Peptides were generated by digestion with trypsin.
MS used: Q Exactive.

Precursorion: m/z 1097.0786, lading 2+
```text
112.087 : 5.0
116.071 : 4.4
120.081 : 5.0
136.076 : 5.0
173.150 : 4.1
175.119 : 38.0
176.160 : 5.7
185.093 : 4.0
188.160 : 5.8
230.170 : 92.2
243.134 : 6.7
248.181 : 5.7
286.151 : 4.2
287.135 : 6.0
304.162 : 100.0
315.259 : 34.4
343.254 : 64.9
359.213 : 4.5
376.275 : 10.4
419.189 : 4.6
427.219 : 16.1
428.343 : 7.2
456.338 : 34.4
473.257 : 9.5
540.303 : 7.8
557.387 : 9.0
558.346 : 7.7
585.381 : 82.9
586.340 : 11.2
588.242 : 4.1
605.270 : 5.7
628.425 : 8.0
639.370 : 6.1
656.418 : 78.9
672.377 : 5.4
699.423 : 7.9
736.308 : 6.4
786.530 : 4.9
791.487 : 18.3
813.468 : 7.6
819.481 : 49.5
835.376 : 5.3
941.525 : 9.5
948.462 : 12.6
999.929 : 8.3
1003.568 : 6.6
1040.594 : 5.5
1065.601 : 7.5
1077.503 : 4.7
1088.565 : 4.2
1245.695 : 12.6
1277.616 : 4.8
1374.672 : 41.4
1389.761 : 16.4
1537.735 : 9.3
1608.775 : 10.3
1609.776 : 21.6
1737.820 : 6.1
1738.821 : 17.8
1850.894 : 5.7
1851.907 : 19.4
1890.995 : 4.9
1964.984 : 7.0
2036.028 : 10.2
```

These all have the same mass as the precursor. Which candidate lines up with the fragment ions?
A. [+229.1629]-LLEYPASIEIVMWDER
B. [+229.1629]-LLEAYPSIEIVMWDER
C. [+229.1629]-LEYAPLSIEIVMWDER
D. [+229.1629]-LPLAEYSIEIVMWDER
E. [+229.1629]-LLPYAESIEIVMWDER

Candidate B: [+229.1629]-LLEAYPSIEIVMWDER. How many b and y ions match? 17 for A, 21 for B, 13 for C, 13 for D and 15 for E.

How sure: 0.99
Ions assigned:
175.119	y1
304.162	y2
419.189	y3
605.270	y4
736.308	y5
835.376	y6
948.462	y7
1077.503	y8
1277.616	y10
1374.672	y11
1537.735	y12
1608.775	y13
1737.820	y14
1850.894	y15
343.254	b1
456.338	b2
585.381	b3
656.418	b4
819.481	b5
1003.568	b7
1245.695	b9
286.151	y2-18
287.135	y2-17
588.242	y4-17
315.259	a1
428.343	a2
557.387	a3
628.425	a4
791.487	a5
1088.565	p-17^2+
185.093	int(PS)
243.134	int(LE)
427.219	int(PSIE)
540.303	int(PSIEI)
639.370	int(PSIEIV)
112.087	immonium R-17
136.076	immonium Y
230.170	whole tag